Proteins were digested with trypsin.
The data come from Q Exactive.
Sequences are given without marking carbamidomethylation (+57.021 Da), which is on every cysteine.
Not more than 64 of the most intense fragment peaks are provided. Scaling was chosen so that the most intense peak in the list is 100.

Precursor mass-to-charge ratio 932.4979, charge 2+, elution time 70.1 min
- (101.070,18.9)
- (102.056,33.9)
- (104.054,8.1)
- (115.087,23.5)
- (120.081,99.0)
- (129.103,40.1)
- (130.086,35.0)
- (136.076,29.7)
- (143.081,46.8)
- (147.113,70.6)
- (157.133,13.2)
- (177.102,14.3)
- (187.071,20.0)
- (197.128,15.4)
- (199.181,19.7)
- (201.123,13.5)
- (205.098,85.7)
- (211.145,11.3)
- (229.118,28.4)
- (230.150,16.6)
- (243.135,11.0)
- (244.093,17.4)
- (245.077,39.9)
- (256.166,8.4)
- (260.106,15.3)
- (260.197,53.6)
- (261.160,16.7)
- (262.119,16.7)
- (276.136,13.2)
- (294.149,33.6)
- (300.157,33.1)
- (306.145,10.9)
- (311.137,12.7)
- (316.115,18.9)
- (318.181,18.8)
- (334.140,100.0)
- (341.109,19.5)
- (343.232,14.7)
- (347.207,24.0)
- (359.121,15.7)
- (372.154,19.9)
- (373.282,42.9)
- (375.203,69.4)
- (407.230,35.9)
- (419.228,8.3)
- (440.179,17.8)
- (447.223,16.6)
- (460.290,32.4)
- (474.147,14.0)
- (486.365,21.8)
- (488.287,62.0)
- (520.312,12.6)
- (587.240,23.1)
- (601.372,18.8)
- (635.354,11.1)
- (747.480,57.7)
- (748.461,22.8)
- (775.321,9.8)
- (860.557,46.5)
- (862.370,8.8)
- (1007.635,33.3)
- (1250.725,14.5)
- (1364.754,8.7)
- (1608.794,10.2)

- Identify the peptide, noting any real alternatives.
  AAIDENDQFLGGFIIIK
How sure: confident

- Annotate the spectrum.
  {"101.070": "Q immonium", "102.056": "E immonium", "115.087": "a2", "120.081": "F immonium", "129.103": "y1-H2O", "130.086": "y1-NH3", "143.081": "b2", "147.113": "y1", "256.166": "b3", "260.197": "y2", "262.119": "int GGF", "300.157": "int AID", "318.181": "int FLG", "341.109": "int DEN-H2O", "359.121": "int DEN", "373.282": "y3", "375.203": "int FLGG", "474.147": "int DEND", "486.365": "y4", "747.480": "y7", "860.557": "y8", "1007.635": "y9", "1250.725": "y11", "1364.754": "y12"}

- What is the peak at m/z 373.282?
  m/z 373.282 corresponds to y3, i.e. the last 3 residues (IIK), charge 1+.

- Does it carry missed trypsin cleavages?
  None present.

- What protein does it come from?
  Purine-binding chemotaxis protein (cheW-2, S6A4K9, Treponema pedis), residues 82 to 98.